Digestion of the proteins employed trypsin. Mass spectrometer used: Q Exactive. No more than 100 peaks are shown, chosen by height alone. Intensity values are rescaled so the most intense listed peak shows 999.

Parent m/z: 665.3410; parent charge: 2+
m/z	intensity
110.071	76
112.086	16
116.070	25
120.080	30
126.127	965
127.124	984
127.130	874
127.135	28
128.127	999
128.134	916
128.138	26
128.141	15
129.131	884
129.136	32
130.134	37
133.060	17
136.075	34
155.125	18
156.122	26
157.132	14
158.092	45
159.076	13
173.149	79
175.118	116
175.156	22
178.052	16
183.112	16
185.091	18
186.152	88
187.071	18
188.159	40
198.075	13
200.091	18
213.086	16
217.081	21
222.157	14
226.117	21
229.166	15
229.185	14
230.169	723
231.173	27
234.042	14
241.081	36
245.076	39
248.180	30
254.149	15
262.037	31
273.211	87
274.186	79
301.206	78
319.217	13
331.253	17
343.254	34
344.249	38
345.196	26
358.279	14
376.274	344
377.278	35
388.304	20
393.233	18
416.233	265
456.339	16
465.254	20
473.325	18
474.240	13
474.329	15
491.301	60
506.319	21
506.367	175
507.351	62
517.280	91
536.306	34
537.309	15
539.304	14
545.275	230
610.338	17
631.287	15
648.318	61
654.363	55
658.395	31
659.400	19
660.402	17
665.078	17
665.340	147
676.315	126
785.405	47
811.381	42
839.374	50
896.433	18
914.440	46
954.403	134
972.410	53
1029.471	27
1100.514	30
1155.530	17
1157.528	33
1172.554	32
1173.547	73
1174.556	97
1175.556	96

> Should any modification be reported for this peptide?
Yes, a TMT 6/10/11-plex tag on the N-terminus and a TMT 6/10/11-plex tag on K7.

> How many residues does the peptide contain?
It contains 7 residues.

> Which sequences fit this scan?
(+229.16)-ADEMYDK(+229.16) (99%)

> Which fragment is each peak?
[(126.127, "reporter"), (127.124, "reporter"), (127.130, "reporter"), (127.135, "reporter"), (128.127, "reporter"), (128.134, "reporter"), (128.138, "reporter"), (128.141, "reporter"), (129.131, "reporter"), (129.136, "reporter"), (130.134, "reporter"), (136.075, "imm(Y)"), (230.169, "intact tag"), (231.173, "intact tag M+1"), (273.211, "a1"), (301.206, "b1"), (376.274, "y1"), (377.278, "y1 M+1"), (416.233, "b2"), (491.301, "y2"), (517.280, "a3"), (545.275, "b3"), (648.318, "a4"), (654.363, "y3"), (665.340, "p^2"), (676.315, "b4"), (785.405, "y4"), (811.381, "a5"), (839.374, "b5"), (896.433, "y5-H2O"), (914.440, "y5"), (954.403, "b6"), (1029.471, "y6")]

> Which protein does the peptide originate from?
Mitochondrial import receptor subunit TOM70 (TOMM70, O94826), residues 495 to 501.

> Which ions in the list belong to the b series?
b1, b2, b3, b4, b5 and b6.

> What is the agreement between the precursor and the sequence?
The calculated m/z comes out at 665.3417, for an error of -1.0 ppm.

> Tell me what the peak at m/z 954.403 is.
m/z 954.403 corresponds to b6, i.e. the first 6 residues (ADEMYD), charge 1+.